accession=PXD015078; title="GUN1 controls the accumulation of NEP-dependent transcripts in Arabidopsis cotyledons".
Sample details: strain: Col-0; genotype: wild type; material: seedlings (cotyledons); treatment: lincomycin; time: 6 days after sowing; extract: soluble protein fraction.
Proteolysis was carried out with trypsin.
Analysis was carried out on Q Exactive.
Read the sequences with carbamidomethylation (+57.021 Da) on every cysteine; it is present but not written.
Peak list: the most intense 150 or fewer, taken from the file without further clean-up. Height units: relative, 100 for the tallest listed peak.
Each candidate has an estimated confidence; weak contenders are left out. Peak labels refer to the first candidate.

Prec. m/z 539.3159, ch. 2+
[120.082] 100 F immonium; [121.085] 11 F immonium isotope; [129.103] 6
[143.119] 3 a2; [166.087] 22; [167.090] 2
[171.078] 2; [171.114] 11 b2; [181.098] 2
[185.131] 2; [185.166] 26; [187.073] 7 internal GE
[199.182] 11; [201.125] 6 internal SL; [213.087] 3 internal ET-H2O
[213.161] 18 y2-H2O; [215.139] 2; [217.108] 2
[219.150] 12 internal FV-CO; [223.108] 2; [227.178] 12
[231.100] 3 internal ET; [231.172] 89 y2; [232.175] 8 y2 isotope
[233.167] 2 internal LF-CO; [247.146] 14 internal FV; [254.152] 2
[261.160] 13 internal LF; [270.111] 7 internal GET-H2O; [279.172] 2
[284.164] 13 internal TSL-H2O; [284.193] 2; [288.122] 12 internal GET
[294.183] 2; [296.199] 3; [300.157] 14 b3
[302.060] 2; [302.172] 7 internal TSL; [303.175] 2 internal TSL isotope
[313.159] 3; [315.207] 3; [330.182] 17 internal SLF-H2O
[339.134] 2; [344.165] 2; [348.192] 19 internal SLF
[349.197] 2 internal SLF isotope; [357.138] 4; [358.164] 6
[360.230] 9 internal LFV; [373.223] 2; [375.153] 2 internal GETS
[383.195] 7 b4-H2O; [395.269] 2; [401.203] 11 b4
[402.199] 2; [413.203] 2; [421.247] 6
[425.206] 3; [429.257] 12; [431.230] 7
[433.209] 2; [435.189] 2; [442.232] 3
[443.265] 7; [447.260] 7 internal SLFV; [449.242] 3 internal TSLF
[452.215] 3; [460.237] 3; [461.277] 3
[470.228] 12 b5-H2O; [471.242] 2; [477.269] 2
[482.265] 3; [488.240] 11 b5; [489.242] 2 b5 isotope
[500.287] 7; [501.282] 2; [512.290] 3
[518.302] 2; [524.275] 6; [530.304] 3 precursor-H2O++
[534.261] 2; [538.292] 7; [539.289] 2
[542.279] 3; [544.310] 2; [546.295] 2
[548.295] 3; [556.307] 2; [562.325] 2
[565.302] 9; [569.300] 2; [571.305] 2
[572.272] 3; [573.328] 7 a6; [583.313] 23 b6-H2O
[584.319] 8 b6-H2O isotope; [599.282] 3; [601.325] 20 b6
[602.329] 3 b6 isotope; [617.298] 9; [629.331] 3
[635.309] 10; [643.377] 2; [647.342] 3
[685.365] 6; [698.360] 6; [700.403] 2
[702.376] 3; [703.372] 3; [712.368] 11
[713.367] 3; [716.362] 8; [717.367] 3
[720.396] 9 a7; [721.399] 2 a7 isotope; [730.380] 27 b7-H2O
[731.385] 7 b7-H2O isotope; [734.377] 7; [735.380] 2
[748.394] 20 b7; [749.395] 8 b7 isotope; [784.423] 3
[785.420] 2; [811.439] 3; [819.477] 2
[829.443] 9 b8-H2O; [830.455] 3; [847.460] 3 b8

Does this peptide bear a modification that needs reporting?
Modifications to report: none.

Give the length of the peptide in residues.
It contains 10 residues.

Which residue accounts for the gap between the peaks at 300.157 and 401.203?
Measured gap 101.046 versus residue mass 101.048: a match to threonine (T).

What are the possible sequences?
LGETSLFVLV [high, 99%]